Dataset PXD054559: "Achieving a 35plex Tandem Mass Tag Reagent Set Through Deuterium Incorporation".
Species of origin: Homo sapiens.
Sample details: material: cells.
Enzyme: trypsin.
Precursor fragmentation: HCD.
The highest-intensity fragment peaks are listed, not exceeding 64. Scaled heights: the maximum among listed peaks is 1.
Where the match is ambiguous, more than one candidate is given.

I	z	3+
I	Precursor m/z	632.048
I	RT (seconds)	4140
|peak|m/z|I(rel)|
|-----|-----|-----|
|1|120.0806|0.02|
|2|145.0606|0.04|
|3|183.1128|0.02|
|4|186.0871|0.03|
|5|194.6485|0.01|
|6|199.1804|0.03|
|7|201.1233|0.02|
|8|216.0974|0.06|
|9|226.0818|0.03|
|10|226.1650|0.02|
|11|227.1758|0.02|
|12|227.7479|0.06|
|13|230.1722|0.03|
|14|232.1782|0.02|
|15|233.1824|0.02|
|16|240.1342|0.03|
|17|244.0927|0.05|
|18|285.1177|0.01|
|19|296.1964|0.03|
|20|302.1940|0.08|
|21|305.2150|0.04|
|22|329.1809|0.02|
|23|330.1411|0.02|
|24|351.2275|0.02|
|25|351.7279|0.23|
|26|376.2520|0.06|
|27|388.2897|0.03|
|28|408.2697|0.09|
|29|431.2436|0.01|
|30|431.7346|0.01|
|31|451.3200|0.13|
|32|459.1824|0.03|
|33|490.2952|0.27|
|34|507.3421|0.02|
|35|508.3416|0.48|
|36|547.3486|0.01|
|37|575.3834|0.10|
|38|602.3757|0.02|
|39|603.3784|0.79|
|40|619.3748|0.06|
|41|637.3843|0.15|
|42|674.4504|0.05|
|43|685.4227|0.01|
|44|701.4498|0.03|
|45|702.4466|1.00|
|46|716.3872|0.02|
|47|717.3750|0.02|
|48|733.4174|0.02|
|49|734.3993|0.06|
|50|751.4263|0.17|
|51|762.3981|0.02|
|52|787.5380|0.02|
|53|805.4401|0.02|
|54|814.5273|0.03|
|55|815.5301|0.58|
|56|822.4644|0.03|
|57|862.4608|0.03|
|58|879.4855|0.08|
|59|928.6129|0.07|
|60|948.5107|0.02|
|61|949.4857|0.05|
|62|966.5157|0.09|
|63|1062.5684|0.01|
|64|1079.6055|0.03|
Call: (tmtpro)-ANLVLLSGANEGK(tmtpro) - 99%
Modifications: a TMTpro tag on the N-terminus and a TMTpro tag on K13 | Elemental formula: C71[13C]14H146N18[15N]4O25 | Calculated mass: 1893.1181 Da | From protein: Nardilysin (NRDC, O43847) | Position in protein: 607-619 | Protein's organism: Homo sapiens
Fragment annotation: y1 (451.3200), y1(2+) (226.1650), y2 (508.3416), y3 (637.3843), y4 (751.4263), y5 (822.4644), y6 (879.4855), y7 (966.5157), y8 (1079.6055), b1 (376.2520), b2 (490.2952), b3 (603.3784), b4 (702.4466), b5 (815.5301), b6 (928.6129), y3-H2O (619.3748), y4-H2O (733.4174), y4-NH3 (734.3993), y5-NH3 (805.4401), y6-NH3 (862.4608), y6-H2O(2+) (431.2436), y6-NH3(2+) (431.7346), y7-H2O (948.5107), y7-NH3 (949.4857), y8-NH3 (1062.5684), b4-NH3 (685.4227), a3 (575.3834), a4 (674.4504), a5 (787.5380), SG internal (145.0606), LS-H2O internal (183.1128), AN internal (186.0871), LL-CO internal (199.1804), LS internal (201.1233), SGA internal (216.0974), NE-H2O internal (226.0818), LL internal (227.1758), NE internal (244.0927), LSGA internal (329.1809), SGAN internal (330.1411), intact tag (305.2150)